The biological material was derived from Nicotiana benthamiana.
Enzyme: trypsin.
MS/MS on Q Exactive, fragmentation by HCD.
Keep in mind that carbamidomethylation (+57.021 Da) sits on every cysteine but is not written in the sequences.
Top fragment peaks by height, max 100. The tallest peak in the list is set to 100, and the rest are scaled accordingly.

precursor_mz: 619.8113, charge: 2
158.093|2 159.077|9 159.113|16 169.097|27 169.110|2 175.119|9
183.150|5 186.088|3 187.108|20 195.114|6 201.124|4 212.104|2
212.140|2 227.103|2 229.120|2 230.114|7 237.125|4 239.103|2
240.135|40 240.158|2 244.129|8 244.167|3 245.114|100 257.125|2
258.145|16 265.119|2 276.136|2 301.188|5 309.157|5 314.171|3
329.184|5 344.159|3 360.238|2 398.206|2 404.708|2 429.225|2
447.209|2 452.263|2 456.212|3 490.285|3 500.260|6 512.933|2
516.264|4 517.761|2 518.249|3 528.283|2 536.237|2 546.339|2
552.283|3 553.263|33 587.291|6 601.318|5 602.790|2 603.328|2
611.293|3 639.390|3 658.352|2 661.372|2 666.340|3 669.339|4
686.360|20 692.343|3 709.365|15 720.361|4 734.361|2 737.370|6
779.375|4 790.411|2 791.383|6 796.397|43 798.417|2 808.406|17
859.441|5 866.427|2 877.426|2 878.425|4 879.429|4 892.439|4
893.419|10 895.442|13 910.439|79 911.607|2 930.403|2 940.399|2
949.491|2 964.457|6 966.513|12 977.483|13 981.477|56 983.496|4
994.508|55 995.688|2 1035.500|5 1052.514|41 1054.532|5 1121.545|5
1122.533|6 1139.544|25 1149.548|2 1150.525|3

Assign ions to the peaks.
y2 (245.114) | y4 (456.212) | y5 (553.263) | y6 (709.365) | y7 (796.397) | y8 (910.439) | y9 (981.477) | y10 (1052.514) | y11 (1139.544) | b2 (187.108) | b3 (258.145) | b4 (329.184) | b7 (686.360) | b10 (994.508) | y2-H2O (227.103) | y5-NH3 (536.237) | y6-NH3 (692.343) | y7-NH3 (779.375) | y8-NH3 (893.419) | y8-NH3^2 (447.209) | y9-NH3 (964.457) | y10-NH3^2 (518.249) | y11-H2O (1121.545) | b2-H2O (169.097) | b3-H2O (240.135) | b7-NH3 (669.339) | b10-NH3 (977.483) | a2 (159.113) | a4 (301.188) | a10 (966.513) | precursor-NH3^2 (611.293) | internal AN-CO (158.093) | internal SA (159.077) | internal AN (186.088) | internal PP (195.114) | internal PN (212.104) | internal SAA (230.114) | internal AAN (257.125) | internal PPN (309.157) | internal SAAN (344.159)

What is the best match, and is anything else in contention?
VSAANSRPPNPQ[+0.9840]
Assignment confidence: 0.98

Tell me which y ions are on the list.
y2, y4, y5, y6, y7, y8, y9, y10 and y11.

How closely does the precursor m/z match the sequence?
The error is +2.4 ppm relative to the theoretical m/z of 619.8098.

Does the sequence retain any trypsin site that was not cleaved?
Count: 0.

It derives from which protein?
pyruvate decarboxylase (LOC104236795, A0A1U7XHH2, Nicotiana sylvestris), residues 614 to 625 (other genes whose proteins hold it: 4).